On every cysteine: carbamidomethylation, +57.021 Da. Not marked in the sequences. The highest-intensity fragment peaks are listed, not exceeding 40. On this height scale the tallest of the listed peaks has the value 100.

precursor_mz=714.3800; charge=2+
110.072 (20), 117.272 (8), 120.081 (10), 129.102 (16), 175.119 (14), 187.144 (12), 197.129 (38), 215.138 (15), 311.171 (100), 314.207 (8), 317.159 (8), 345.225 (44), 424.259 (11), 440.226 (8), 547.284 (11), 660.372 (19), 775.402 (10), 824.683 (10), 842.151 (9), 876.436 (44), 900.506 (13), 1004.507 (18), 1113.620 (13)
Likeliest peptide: [+26.0157]-IGNLQTDLSDGLR - 85%
Error: +2.7 ppm
Backbone bonds with an ion: 9 of 12
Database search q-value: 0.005
Protein match: Filamin-B (FLNB, O75369)
Location: 37-49
Explained peaks: y1 = 175.119; b2 = 197.129; b3 = 311.171; y3 = 345.225; b4 = 424.259; y5 = 547.284; y6 = 660.372; y7 = 775.402; y8 = 876.436; y9 = 1004.507

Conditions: Biological source: Homo sapiens. Sample details: run type: fraction series; material: kidney cortex biopsy, pooled; fraction: gel slice 04. Proteins were digested with trypsin. The spectra were recorded on Q Exactive HF.